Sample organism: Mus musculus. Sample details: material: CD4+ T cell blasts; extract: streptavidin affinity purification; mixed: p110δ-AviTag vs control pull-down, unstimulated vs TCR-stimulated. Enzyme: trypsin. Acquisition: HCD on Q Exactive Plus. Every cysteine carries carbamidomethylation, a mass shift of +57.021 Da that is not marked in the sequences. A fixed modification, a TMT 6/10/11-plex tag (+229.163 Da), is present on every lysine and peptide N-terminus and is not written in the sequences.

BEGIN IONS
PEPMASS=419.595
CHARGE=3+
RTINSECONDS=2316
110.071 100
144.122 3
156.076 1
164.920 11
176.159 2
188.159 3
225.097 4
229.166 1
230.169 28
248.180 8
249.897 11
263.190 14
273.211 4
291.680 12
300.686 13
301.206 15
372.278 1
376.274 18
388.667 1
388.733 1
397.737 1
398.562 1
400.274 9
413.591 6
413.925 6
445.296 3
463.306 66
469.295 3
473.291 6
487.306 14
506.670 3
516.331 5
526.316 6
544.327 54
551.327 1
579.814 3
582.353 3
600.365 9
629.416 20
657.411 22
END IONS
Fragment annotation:
376.274: y1
463.306: y2
600.365: y3
300.686: y3++
301.206: b1
400.274: b2
487.306: b3
544.327: b4
657.411: b5
397.737: b6++
445.296: y2-H2O
582.353: y3-H2O
291.680: y3-H2O++
469.295: b3-H2O
526.316: b4-H2O
388.733: b6-H2O++
273.211: a1
372.278: a2
516.331: a4
629.416: a5
413.591: precursor-H2O+++
225.097: int HS
110.071: H immonium
230.169: cleaved tag
413.925: precursor-H2O+++ M+1
First choice: AVSGLHSK
ID confidence: secure, 99%
Alternatives: none close
Modified residues: only the fixed ones
Monoisotopic mass: 1255.7654 Da
Explained intensity: 86%
Bonds covered: 7 of 7
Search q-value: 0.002